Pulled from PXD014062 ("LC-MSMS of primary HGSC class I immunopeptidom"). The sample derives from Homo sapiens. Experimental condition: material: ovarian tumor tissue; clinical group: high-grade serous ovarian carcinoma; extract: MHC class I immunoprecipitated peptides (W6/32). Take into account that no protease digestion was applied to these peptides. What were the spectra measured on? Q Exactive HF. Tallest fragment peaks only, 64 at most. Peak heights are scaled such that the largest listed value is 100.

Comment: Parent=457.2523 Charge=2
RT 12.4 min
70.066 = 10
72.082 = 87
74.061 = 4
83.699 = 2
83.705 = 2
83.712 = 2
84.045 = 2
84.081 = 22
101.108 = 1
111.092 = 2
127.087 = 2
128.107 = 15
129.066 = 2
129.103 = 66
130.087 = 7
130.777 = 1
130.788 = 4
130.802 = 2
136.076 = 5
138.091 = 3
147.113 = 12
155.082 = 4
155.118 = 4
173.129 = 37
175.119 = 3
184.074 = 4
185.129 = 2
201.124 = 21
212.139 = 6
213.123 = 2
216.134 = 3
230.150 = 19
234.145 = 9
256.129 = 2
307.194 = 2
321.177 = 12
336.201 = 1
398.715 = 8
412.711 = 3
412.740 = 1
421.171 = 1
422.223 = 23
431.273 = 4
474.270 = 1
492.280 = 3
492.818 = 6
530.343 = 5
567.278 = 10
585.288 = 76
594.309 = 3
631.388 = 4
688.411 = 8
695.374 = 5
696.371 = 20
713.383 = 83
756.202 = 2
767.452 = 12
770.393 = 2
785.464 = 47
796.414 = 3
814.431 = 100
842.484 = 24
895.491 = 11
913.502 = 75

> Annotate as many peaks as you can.
Imm-V = 72.082 | Imm-T = 74.061 | Imm-K-NH3 = 84.081 | Imm-K = 101.108 | y1-H2O = 129.103 | y1-NH3 = 130.087 | Imm-Y = 136.076 | y1 = 147.113 | a2 = 173.129 | b2 = 201.124 | internal-TK-H2O = 212.139 | y2-H2O = 216.134 | internal-TK = 230.150 | y2 = 234.145 | y3 = 321.177 | y7-H2O++ = 398.715 | y4 = 422.223 | b4-H2O = 474.270 | b4 = 492.280 | y5-H2O = 567.278 | y5 = 585.288 | y6-H2O = 695.374 | y6 = 713.383 | y7-H2O = 796.414 | y7 = 814.431 | precursor = 913.502

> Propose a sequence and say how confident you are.
VTKYTSSK - high, 99%

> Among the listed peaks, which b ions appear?
b2 and b4.

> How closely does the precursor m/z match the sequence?
The calculated value is m/z 457.2531, and the resulting error is -1.7 ppm.

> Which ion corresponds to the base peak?
The signal at m/z 814.431 corresponds to y7, namely the last 7 residues (TKYTSSK), charge 1+.

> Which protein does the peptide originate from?
Histone H2B type 3-B (H2BC26, Q8N257), residues 119 to 126; the same sequence is also encoded elsewhere (other genes: 12).